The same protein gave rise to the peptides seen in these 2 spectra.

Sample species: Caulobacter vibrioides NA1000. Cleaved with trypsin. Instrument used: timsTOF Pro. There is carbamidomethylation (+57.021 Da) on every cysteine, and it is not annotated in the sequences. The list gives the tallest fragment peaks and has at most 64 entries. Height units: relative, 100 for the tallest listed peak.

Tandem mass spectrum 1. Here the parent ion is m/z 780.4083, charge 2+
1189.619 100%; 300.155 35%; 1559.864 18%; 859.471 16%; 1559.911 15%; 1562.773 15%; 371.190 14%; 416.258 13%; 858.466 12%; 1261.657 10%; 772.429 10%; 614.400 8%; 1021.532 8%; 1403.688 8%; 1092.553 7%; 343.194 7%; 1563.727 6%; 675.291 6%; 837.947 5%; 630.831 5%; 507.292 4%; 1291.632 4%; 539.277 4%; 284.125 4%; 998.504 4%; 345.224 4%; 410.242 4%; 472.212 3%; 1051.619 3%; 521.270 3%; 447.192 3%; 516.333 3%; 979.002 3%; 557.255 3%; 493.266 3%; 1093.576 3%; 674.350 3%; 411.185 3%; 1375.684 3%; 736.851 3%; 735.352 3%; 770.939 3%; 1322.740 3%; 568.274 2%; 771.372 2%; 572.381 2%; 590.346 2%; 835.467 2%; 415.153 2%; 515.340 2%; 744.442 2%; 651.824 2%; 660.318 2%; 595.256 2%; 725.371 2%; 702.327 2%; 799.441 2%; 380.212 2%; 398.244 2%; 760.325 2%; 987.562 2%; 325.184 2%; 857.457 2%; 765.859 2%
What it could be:
- LADAPAYDEVVAAVR: 99%
Explained peaks:
345.224  y3
416.258  y4
614.400  y6
858.466  y8
1021.532  y9
1092.553  y10
1189.619  y11
630.831  y12++
1375.684  y13
300.155  b3
371.190  b4
539.277  b6
521.270  b6-H2O
343.194  a4
284.125  int DAP

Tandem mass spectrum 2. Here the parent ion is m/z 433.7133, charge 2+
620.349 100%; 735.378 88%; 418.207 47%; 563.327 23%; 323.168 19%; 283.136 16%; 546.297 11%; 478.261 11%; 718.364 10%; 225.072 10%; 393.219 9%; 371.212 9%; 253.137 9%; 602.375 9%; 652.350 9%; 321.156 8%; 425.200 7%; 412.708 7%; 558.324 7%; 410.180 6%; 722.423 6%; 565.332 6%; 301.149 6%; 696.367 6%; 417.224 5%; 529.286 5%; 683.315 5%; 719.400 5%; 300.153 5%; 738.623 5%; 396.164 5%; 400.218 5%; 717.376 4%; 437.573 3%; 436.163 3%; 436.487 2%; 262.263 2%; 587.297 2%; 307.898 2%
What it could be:
- MDGKPYR: 90%
Explained peaks:
563.327  y4
620.349  y5
735.378  y6
321.156  y2-NH3
417.224  y3-H2O
418.207  y3-NH3
546.297  y4-NH3
717.376  y6-H2O
718.364  y6-NH3
425.200  precursor-NH3++
301.149  int DGK

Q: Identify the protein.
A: Tryptophan halogenase (CCNA_00828, A0A0H3C4P5).

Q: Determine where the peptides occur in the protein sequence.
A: MDGKPYR (1-7), LADAPAYDEVVAAVR (460-474).

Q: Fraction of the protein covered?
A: 22 of 504 residues; coverage 4%.